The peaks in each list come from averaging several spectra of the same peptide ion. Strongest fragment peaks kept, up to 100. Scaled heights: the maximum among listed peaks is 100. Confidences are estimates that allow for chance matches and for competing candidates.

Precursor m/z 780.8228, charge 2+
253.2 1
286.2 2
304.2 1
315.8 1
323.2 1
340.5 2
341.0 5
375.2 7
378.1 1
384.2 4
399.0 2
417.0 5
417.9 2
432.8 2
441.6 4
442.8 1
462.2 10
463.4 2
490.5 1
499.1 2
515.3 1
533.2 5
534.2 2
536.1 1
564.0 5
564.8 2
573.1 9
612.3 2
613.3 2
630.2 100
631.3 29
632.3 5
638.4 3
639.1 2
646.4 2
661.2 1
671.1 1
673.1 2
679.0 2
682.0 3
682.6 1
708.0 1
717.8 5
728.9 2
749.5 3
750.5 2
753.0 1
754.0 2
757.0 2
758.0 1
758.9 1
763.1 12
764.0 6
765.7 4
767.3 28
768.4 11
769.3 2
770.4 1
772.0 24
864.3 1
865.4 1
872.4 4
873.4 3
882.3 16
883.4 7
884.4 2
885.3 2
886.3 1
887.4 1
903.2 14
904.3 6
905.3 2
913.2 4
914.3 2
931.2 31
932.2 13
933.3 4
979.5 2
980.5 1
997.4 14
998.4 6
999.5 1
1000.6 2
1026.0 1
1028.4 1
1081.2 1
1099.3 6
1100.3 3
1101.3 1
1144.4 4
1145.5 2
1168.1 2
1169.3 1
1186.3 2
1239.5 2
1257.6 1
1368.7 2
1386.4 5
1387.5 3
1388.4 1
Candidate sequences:
1) Q[-17.0265]SSMFDDHPASAER, probability 0.99
Modified residues: cyclisation to pyroglutamate on Q1; Theoretical neutral mass: 1559.6311 Da; Bond coverage: 10 of 13; Taxon: Escherichia coli; Residues the ladder does not order: Q1-S3, A12-E13
Fragment matches:
* 384.2 = y7++
* 417.0 = b4
* 417.9 = b4 iso1
* 441.6 = y8++
* 462.2 = y4
* 463.4 = y4 iso1
* 533.2 = y5
* 534.2 = y5 iso1
* 573.1 = y10++
* 612.3 = y6-H2O
* 630.2 = y6
* 631.3 = y6 iso1
* 638.4 = y11++
* 679.0 = b6
* 767.3 = y7
* 768.4 = y7 iso1
* 772.0 = parent-H2O++
* 882.3 = y8
* 883.4 = y8 iso1
* 903.2 = a8
* 913.2 = b8-H2O
* 914.3 = b8-H2O iso1
* 931.2 = b8
* 932.2 = b8 iso1
* 997.4 = y9
* 998.4 = y9 iso1
* 1099.3 = b10
* 1100.3 = b10 iso1
* 1144.4 = y10
* 1145.5 = y10 iso1
* 1186.3 = b11
* 1239.5 = b12-H2O
* 1386.4 = b13
* 1387.5 = b13 iso1

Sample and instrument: The sample analysed here came from Escherichia coli. Fragmentation by CID. Fragment tolerance: 0.5 m/z.